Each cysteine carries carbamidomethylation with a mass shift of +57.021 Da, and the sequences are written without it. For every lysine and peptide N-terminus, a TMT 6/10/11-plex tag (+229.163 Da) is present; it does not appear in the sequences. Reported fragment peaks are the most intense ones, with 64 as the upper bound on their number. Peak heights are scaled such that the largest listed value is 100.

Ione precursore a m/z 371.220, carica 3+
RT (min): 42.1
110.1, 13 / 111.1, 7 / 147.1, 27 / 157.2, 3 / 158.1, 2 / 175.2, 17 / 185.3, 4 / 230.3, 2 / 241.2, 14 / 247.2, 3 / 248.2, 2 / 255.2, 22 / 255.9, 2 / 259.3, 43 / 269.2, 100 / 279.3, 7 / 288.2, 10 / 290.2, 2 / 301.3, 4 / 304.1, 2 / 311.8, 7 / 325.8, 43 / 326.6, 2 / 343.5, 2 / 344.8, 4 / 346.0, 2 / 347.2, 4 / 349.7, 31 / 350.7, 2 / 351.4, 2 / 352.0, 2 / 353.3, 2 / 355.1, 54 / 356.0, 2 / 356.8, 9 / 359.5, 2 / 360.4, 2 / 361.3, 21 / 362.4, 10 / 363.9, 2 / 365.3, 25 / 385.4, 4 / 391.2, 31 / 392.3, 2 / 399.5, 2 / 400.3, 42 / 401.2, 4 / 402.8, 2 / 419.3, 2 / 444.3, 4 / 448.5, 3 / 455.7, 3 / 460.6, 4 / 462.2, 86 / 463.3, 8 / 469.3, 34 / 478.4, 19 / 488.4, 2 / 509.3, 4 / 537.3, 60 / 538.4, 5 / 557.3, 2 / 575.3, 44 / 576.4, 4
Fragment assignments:
ion	m/z
imm(H)	110.1
y1	175.2
b3++	269.2
y5++	288.2
b1	301.3
b4++	325.8
y6++	356.8
b5++	361.3
p-H2O+++	365.3
y3	391.2
y3 M+1	392.3
b2	400.3
b2 M+1	401.2
y4	462.2
y4 M+1	463.3
b7++	469.3
a3	509.3
b3	537.3
b3 M+1	538.4
y5	575.3
y5 M+1	576.4
Sequence: AVHLATDR (prob. 0.99)
Modified residues: only the fixed ones
Calculated monoisotopic mass: 1110.6348 Da
Intensity explained: 64%
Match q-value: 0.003
Measured neutral mass: 1110.638 Da
Order not shown by the fragments: T6-D7

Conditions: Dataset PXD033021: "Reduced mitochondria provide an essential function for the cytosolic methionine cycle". The sample was taken from Paratrimastix pyriformis. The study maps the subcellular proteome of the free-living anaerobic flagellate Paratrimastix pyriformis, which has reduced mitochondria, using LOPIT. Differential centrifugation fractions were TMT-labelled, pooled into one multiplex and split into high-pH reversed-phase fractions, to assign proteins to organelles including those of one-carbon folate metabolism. The sample: material: cells; tmt channels: differential centrifugation subcellular fractions (LOPIT). Protease used: trypsin. The spectra come from Orbitrap Fusion, and fragmentation was by CID. MS2 resolution: low (0.5 m/z tolerance).